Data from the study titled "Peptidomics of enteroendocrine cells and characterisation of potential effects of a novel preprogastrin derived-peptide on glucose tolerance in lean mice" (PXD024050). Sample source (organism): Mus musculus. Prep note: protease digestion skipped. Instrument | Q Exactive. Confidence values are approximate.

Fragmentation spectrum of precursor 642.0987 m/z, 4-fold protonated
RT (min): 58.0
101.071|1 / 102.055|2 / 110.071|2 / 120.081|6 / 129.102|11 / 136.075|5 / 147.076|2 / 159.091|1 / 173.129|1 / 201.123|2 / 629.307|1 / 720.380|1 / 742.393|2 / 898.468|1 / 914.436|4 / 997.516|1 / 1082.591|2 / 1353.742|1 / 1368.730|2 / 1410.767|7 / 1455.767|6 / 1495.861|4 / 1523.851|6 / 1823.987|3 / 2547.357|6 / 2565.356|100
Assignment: REVERVVVDALSGLKGDLAGRYY (90%)
Precursor error: -2.1 ppm
Backbone bonds with an ion: 7 of 22
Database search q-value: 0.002
Protein: Creatine kinase U-type, mitochondrial (Ckmt1, P30275)
Organism: Mus musculus
Fragment assignments:
101.071|1 "?" / 102.055|2 "E immonium" / 110.071|2 "?" / 120.081|6 "?" / 129.102|11 "?" / 136.075|5 "Y immonium" / 147.076|2 "?" / 159.091|1 "?" / 173.129|1 "?" / 201.123|2 "?" / 629.307|1 "y5" / 720.380|1 "?" / 742.393|2 "y6" / 898.468|1 "?" / 914.436|4 "y8" / 997.516|1 "?" / 1082.591|2 "b9" / 1353.742|1 "b12" / 1368.730|2 "?" / 1410.767|7 "b13" / 1455.767|6 "?" / 1495.861|4 "a14" / 1523.851|6 "b14" / 1823.987|3 "b17" / 2547.357|6 "?" / 2565.356|100 "?"